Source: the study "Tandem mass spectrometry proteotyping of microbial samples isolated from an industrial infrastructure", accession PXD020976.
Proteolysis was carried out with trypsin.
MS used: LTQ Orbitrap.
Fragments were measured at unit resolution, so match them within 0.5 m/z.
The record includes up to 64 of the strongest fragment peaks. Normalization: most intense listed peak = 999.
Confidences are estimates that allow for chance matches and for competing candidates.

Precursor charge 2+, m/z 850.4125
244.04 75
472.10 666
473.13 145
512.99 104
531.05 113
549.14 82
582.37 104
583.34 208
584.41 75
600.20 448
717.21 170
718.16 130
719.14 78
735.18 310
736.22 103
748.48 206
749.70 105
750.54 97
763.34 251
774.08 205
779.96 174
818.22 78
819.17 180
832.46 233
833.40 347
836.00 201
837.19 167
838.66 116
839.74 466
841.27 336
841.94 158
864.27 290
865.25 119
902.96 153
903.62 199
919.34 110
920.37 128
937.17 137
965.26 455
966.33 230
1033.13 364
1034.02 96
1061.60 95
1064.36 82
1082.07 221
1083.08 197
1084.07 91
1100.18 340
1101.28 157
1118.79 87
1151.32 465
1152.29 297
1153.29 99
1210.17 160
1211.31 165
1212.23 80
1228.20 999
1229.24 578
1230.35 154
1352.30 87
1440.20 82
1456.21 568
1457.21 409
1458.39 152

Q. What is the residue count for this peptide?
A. 14 amino acid residues.

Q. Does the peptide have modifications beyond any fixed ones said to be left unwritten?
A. No, there is none to report.

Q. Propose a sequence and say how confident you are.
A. NSFSLWTTYQPMPK
Conf.: 0.99

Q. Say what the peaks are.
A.
1228.20: b(10)
472.10: y(4)
1229.24: b(10) 13C
1456.21: b(12)
1151.32: y(9)
965.26: y(8)
600.20: y(5)
1457.21: b(12) 13C
1100.18: b(9)
841.27: precursor-H2O 2+
735.18: b(6)
1152.29: y(9) 13C
864.27: y(7)
763.34: y(6)
966.33: y(8) 13C
836.00: b(7)
819.17: b(7)-NH3
717.21: b(6)-H2O
1211.31: b(10)-NH3
1101.28: b(9) 13C
473.13: y(4) 13C
937.17: b(8)
865.25: y(7) 13C
531.05: b(5)-H2O
919.34: b(8)-H2O
736.22: b(6) 13C
549.14: b(5)
1212.23: b(10)-NH3 13C
818.22: b(7)-H2O
244.04: y(2)

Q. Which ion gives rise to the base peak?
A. The peak at m/z 1228.20 comes from b(10), that is, the first 10 residues (NSFSLWTTYQ), charge 1+.

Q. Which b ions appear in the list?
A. b5, b6, b7, b8, b9, b10 and b12.

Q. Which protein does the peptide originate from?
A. TonB-dependent receptor BfrD (bfrD, A0ABM9IQM6, Ralstonia pickettii), residues 663 to 676; number of other genes with the same peptide: 3.

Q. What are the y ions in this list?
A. y2, y4, y5, y6, y7, y8 and y9.